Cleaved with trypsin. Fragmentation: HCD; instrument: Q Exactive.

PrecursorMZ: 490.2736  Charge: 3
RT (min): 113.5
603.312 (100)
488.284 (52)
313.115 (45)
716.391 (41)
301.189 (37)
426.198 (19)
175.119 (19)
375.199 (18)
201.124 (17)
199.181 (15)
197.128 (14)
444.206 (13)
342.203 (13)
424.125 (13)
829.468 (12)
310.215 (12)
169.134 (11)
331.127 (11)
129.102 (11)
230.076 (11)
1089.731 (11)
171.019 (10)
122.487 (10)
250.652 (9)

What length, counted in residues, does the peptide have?
A total of 13 residues.

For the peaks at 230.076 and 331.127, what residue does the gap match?
The residue mass of threonine (T) is 101.048, which matches the gap of 101.051.

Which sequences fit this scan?
1. NDTIPVLLDIAER (99%)

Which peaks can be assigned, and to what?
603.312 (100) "y5"
488.284 (52) "y4"
313.115 (45) "b3-H2O"
716.391 (41) "y6"
301.189 (37) "none"
426.198 (19) "b4-H2O"
175.119 (19) "y1"
375.199 (18) "y3"
201.124 (17) "none"
199.181 (15) "none"
197.128 (14) "PV internal"
444.206 (13) "b4"
342.203 (13) "LLD internal"
424.125 (13) "none"
829.468 (12) "y7"
310.215 (12) "IPV internal"
169.134 (11) "PV-CO internal"
331.127 (11) "b3"
129.102 (11) "none"
230.076 (11) "b2"
1089.731 (11) "none"
171.019 (10) "none"
122.487 (10) "none"
250.652 (9) "none"

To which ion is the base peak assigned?
The identity of the m/z 603.312 peak is y5: the last 5 residues (DIAER), charge 1+.

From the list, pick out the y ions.
y1, y3, y4, y5, y6 and y7.